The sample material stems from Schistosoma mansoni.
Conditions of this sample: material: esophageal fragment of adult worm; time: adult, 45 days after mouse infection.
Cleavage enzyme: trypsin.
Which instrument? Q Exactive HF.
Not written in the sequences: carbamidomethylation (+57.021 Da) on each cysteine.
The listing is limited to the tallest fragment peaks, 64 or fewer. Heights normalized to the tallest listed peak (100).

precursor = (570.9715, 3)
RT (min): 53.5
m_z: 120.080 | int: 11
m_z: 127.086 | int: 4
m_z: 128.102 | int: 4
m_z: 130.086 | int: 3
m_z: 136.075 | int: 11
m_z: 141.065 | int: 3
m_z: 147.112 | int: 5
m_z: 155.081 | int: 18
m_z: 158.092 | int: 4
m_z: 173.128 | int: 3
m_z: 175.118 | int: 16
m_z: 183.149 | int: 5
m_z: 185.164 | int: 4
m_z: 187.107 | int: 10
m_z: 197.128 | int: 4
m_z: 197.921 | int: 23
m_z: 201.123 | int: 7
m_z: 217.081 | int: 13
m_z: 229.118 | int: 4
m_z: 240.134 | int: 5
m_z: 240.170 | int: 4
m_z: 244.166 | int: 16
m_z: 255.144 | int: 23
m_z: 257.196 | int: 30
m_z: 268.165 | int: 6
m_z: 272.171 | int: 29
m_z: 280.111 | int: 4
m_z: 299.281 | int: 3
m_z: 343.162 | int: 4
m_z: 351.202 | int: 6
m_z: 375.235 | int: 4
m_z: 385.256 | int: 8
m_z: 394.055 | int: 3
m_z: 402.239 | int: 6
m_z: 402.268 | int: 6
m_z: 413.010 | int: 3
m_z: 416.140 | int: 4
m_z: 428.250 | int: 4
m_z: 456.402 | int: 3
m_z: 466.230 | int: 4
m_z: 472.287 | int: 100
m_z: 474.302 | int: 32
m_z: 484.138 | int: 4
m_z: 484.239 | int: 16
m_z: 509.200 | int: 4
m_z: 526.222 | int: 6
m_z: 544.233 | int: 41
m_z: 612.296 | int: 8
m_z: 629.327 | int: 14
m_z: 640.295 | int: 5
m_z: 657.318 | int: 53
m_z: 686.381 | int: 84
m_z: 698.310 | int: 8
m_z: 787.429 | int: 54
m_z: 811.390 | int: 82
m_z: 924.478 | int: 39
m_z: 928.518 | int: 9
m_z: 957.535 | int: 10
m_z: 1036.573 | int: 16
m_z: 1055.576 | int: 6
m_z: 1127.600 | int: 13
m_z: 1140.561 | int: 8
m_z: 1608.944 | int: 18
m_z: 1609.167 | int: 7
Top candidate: KGENDIPGLTDVSIPR
Match probability: 0.99
Other possibilities: none in contention
Modified residues: none
Monoisotopic mass: 1709.8948 Da
Intensity explained: 70%
Protein: 40S ribosomal protein S6 (G4LXT2)
Residues: 116-131
Measured neutral mass: 1709.893 Da
Order not shown by the fragments: K1-D5, D11-V12
Peak identities: 127.086 internal PG-CO; 155.081 internal PG; 158.092 y1-NH3; 173.128 internal SI-CO; 175.118 y1; 187.107 internal VS; 201.123 internal SI; 217.081 internal TD; 229.118 internal DI; 255.144 y2-NH3; 268.165 internal IPG; 272.171 y2; 343.162 internal NDI; 385.256 y3; 416.140 internal GEND; 472.287 y4; 484.239 internal PGLTD; 526.222 b5-H2O; 544.233 b5; 629.327 a6; 640.295 b6-NH3; 657.318 b6; 686.381 y6; 787.429 y7; 811.390 b8; 924.478 b9; 957.535 y9; 1036.573 y10-H2O